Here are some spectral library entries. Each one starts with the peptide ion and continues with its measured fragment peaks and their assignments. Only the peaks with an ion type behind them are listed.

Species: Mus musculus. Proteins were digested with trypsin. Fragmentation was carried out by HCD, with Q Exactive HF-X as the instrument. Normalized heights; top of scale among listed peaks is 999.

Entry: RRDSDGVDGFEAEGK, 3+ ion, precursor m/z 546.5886
204.134 <999> y2
129.102 <973> y1-H2O
451.209 <896> b8²⁺
617.775 <797> b11²⁺
315.651 <746> b5²⁺
717.816 <587> b13²⁺
147.113 <461> y1
130.087 <423> y1-NH3
653.295 <385> b12²⁺
214.622 <269> b3²⁺
186.124 <252> y2-H2O
120.081 <241> Imm-F
315.169 <190> y3-H2O
404.214 <185> y4
737.342 <174> y7
479.718 <147> b9²⁺
333.177 <110> y3
852.373 <100> y8
1008.462 <93> y10
201.087 <73> int. EA
344.162 <63> b6²⁺
941.403 <46> b9-NH3
901.416 <32> b8
884.389 <26> b8-NH3
1210.518 <23> y12
Certainty: 99%